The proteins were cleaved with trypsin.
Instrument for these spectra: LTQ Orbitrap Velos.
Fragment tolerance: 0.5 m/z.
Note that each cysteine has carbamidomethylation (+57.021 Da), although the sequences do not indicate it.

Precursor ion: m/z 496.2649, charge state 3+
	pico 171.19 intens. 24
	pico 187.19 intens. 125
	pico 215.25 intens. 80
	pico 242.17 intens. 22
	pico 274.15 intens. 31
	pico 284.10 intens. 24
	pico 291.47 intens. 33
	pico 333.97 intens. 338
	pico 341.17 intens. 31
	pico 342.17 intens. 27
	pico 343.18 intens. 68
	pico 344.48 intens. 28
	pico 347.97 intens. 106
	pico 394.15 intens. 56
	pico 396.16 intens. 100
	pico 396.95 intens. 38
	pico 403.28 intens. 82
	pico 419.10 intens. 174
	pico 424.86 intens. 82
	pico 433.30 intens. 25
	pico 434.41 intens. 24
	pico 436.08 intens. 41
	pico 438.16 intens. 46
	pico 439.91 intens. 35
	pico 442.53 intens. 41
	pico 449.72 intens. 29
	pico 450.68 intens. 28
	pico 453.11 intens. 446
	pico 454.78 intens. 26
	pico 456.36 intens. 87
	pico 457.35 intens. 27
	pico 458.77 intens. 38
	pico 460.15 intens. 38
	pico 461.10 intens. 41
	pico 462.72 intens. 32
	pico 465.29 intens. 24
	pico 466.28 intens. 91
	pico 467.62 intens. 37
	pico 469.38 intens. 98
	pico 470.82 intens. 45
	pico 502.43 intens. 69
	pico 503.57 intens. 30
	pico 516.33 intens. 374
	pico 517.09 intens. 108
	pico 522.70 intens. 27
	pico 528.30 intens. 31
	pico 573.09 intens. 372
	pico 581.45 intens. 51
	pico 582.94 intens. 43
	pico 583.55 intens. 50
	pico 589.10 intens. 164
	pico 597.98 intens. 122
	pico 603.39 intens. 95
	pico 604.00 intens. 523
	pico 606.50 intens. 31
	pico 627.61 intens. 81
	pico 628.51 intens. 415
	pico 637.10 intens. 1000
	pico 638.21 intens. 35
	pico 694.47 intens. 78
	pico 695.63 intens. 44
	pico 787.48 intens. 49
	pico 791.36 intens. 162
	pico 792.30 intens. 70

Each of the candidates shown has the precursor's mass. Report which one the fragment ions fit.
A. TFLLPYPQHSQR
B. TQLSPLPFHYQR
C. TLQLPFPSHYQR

Candidate C.

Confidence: high, 99%
Matched peaks: a2 (187.19), b2 (215.25), b3 (343.18), b4 (456.36), b4 iso1 (457.35), y3 (466.28), y8^2 (516.33), y9^2 (573.09), y4 (603.39), y10^2 (637.10), y6 (787.48)